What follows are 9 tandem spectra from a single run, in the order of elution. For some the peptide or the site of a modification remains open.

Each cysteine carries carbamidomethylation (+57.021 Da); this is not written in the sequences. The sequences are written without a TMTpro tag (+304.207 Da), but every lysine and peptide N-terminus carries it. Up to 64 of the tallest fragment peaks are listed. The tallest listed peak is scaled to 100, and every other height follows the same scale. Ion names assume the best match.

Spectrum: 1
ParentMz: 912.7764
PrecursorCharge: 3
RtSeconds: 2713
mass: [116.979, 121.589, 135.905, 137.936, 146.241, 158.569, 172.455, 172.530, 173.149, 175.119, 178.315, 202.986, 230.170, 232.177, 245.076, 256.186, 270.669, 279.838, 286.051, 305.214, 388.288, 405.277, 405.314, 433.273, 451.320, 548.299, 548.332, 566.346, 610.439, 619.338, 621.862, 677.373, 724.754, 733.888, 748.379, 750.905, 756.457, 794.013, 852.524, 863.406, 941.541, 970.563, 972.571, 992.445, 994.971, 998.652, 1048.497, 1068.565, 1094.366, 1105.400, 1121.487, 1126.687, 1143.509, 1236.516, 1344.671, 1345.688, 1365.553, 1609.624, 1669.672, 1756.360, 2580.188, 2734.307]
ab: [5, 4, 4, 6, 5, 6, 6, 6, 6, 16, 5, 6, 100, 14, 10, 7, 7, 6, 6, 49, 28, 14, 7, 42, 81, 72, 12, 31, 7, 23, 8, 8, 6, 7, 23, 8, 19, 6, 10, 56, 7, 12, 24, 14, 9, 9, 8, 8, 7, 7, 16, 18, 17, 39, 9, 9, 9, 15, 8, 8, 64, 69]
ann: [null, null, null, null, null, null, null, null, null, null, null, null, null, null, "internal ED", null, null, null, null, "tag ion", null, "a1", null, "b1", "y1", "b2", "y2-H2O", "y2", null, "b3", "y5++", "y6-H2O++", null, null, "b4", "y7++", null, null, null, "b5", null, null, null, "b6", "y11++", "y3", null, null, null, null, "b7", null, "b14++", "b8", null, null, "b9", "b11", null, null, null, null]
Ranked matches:
1. QDAEDEEDEEDEKDK - almost certain
Mods: only the fixed ones
Monoisotopic mass: 2735.3079 Da
Cleavages seen: 14 of 14
Residues whose order the peaks leave open: none

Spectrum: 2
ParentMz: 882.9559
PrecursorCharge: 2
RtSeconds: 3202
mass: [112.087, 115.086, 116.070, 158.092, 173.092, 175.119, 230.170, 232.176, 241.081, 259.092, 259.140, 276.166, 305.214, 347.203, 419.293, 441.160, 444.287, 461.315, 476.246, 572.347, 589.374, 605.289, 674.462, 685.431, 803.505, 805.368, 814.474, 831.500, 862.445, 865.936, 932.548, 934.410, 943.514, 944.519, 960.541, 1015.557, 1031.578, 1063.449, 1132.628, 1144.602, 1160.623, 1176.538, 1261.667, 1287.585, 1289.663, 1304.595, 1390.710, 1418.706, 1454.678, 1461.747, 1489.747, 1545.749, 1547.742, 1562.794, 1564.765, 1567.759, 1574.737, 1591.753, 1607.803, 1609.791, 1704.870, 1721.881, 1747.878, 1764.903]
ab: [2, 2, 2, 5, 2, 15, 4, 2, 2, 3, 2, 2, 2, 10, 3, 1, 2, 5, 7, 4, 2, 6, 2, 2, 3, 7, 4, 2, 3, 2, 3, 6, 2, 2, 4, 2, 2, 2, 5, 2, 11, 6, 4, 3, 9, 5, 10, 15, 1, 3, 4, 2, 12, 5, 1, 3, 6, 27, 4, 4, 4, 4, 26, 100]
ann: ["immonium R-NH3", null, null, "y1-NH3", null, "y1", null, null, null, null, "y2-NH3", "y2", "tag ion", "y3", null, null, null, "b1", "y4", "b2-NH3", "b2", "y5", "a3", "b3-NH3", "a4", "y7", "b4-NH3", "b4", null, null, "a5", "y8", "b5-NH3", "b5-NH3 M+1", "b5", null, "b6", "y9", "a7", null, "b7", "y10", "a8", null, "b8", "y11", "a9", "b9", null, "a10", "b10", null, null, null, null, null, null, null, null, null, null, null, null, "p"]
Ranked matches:
1. RQLEEAEEEATR - almost certain
Mods: only the fixed ones
Monoisotopic mass: 1763.8974 Da
Cleavages seen: 11 of 11
Residues whose order the peaks leave open: none

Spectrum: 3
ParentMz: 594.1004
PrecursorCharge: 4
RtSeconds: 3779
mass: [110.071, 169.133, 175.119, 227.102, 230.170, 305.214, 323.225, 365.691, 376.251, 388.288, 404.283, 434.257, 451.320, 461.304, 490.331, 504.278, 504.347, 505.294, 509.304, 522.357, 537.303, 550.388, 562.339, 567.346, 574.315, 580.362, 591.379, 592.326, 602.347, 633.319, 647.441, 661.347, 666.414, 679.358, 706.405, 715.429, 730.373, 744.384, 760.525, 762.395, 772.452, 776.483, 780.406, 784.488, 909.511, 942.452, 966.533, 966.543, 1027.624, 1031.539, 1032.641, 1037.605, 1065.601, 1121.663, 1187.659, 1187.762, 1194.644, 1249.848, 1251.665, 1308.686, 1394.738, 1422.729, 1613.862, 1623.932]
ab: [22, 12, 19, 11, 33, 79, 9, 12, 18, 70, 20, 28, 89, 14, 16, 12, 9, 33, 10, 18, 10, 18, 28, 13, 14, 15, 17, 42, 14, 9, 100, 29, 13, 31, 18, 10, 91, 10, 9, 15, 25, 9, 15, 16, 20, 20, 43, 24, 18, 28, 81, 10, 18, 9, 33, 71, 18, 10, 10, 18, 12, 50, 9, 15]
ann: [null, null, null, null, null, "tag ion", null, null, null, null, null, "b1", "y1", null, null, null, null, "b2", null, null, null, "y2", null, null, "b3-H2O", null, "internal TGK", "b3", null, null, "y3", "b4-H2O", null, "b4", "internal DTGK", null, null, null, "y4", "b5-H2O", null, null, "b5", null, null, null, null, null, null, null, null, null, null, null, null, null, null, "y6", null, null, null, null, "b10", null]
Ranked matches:
1. EASSTQDTGKLPVK - almost certain
Mods: only the fixed ones
Monoisotopic mass: 2372.3733 Da
Cleavages seen: 10 of 13
Residues whose order the peaks leave open: Q6-T8, G9-K10

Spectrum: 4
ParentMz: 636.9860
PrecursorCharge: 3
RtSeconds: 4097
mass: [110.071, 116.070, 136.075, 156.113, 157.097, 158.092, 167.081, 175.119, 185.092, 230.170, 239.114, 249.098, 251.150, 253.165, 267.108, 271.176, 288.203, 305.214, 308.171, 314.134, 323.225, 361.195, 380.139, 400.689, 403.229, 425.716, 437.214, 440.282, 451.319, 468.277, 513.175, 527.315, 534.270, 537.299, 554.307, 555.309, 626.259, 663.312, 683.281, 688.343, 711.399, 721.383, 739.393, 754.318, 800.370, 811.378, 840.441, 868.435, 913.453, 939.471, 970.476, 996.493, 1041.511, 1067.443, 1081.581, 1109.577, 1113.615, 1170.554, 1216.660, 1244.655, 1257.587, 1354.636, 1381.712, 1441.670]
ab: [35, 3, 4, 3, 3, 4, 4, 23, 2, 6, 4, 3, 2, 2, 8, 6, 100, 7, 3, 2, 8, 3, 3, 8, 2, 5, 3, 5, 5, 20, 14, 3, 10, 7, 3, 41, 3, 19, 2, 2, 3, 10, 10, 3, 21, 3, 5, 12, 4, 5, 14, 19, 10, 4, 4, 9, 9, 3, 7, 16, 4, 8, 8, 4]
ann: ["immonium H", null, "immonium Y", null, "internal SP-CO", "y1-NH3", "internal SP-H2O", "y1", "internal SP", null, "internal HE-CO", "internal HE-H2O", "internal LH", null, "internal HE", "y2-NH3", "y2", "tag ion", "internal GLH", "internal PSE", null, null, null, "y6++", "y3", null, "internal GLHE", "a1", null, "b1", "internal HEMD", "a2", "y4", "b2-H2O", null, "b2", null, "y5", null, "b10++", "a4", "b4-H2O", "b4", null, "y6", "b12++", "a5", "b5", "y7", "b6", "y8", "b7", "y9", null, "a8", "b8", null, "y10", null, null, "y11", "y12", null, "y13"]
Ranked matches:
1. YSPSEAGLHEMDIR - almost certain
Mods: only the fixed ones
Monoisotopic mass: 1907.9372 Da
Cleavages seen: 13 of 13
Residues whose order the peaks leave open: none

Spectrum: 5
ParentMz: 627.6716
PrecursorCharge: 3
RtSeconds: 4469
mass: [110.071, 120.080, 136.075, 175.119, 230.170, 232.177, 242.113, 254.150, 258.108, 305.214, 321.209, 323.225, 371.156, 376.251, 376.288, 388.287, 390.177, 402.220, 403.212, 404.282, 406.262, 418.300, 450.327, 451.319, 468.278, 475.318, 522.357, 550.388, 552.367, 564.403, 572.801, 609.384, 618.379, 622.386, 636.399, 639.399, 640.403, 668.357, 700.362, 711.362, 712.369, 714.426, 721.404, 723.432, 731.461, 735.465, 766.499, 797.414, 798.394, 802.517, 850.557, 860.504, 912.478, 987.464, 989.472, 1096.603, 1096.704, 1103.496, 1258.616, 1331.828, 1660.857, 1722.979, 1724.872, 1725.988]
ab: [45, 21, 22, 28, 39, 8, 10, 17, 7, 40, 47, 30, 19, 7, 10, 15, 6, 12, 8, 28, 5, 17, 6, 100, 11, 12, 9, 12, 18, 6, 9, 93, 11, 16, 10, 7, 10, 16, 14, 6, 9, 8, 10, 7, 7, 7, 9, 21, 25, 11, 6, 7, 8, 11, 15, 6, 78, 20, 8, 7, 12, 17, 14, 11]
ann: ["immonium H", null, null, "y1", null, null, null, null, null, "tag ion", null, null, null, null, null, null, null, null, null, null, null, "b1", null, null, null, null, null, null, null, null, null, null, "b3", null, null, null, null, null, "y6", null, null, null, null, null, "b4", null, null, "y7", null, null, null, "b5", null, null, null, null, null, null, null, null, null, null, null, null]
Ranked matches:
1. LEALESHPPGELER - highly likely
Mods: only the fixed ones
Monoisotopic mass: 1879.9964 Da
Cleavages seen: 7 of 13
Residues whose order the peaks leave open: E2-A3, S6-H7, P9-E13

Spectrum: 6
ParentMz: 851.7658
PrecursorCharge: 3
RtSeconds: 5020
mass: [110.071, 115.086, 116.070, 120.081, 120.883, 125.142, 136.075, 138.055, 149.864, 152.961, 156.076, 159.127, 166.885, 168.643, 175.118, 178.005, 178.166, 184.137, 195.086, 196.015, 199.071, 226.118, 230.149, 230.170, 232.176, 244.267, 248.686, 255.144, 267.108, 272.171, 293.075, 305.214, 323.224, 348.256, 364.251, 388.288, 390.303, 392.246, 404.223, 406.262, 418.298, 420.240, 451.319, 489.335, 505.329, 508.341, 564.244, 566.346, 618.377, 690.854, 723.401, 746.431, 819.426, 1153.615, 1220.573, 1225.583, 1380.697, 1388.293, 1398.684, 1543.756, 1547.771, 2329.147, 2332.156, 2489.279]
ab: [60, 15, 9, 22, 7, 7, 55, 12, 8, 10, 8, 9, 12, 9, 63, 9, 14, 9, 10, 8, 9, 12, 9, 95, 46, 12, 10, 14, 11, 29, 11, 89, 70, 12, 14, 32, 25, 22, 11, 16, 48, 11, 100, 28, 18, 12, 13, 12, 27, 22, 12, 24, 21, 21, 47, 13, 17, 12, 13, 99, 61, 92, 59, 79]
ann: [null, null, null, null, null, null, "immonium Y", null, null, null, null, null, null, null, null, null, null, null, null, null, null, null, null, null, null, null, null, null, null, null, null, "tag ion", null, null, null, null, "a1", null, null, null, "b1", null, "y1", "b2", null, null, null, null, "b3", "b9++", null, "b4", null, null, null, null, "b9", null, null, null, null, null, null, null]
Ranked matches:
1. LAEQAERYDEM[Oxidation]VESMK - more likely than not
2. LAEQAERYDEMVESM[Oxidation]K - less likely
Same sequence; the site is what is uncertain.

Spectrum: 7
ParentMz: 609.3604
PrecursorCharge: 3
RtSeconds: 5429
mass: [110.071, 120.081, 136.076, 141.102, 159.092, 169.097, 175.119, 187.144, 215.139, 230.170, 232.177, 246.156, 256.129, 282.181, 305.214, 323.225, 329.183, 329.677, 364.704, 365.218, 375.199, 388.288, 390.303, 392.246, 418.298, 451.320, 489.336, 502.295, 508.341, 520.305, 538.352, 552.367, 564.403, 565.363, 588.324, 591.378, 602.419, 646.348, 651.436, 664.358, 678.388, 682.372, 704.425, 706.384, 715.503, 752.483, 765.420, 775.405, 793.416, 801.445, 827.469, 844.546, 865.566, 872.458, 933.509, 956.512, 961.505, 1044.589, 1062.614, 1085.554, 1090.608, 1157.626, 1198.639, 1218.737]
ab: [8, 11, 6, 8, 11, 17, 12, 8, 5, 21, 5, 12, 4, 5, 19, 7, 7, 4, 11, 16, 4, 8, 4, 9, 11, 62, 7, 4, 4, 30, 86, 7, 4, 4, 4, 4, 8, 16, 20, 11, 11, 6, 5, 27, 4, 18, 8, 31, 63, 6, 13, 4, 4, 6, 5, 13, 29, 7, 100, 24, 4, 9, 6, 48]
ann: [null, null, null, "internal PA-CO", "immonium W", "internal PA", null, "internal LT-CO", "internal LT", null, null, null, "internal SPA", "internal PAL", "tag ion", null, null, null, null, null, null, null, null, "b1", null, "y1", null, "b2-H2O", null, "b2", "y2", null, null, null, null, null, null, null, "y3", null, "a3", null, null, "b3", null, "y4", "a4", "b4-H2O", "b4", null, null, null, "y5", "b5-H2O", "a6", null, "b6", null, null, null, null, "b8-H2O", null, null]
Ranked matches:
1. SQWSPALTISK - almost certain
Mods: only the fixed ones
Monoisotopic mass: 1825.0595 Da
Cleavages seen: 9 of 10
Residues whose order the peaks leave open: P5-A6
Likely co-fragmented peptide: LALLEEAR, charge 2, m/z 609.87; its peaks: 175.119 -> y1, 246.156 -> y2, 375.199 -> y3, 489.336 -> b2, 602.419 -> b3, 715.503 -> b4, 801.445 -> y7, 844.546 -> b5

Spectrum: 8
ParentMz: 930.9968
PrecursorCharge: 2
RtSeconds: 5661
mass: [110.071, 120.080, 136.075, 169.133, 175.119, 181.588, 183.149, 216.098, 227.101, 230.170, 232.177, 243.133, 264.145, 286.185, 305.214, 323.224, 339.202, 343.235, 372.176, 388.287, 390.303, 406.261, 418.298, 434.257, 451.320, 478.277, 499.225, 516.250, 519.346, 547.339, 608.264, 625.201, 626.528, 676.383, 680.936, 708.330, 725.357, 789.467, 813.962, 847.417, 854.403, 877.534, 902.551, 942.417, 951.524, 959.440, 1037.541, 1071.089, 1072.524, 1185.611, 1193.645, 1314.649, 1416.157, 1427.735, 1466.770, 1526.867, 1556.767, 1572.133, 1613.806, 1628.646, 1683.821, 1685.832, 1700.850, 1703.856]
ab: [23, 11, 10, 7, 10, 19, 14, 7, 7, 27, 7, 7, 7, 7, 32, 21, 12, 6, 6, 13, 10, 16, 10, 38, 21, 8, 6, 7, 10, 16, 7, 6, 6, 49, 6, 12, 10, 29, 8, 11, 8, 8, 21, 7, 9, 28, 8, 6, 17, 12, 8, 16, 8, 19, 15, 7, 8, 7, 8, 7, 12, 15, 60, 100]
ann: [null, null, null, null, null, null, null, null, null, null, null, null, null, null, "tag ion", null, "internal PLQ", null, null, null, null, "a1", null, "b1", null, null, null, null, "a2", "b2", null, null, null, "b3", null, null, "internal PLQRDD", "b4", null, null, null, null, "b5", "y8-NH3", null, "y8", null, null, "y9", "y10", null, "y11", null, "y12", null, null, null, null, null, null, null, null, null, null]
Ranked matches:
1. EIEIIPLQRDDES - almost certain
Mods: only the fixed ones
Monoisotopic mass: 1859.9801 Da
Cleavages seen: 5 of 12
Residues whose order the peaks leave open: P6-S13

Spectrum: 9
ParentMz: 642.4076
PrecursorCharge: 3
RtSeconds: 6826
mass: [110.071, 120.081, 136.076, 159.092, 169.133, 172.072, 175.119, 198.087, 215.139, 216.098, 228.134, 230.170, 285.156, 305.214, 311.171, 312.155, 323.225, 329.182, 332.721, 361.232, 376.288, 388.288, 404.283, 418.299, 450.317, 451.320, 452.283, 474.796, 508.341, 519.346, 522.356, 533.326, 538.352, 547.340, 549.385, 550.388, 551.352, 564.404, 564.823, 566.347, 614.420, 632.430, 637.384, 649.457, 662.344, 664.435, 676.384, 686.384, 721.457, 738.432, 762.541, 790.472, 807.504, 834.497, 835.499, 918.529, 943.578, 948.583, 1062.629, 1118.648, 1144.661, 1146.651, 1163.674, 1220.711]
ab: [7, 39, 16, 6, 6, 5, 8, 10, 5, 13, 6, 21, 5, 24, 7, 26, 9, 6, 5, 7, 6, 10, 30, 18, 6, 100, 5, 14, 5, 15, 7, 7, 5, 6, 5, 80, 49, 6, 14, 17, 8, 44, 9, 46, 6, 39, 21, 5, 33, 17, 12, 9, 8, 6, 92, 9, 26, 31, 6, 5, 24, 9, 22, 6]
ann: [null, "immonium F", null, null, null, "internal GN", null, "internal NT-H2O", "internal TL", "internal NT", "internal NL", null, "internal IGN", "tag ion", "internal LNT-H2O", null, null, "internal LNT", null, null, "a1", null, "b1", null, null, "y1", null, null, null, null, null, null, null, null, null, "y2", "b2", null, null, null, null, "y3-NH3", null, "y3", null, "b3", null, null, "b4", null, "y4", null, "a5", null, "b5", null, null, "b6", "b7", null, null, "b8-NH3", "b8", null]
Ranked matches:
1. VFIGNLNTLVVK - almost certain
Mods: only the fixed ones
Monoisotopic mass: 1924.2007 Da
Cleavages seen: 11 of 11
Residues whose order the peaks leave open: none

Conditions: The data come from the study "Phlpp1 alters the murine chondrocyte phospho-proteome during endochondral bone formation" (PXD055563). The sample was taken from Mus musculus. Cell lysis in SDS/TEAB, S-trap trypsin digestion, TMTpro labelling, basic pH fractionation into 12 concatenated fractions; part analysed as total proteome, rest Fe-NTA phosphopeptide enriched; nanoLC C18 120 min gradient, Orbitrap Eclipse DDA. Conditions of this sample: material: chondrocytes; extract: total protein (unenriched); fraction: 06. The digestion used trypsin.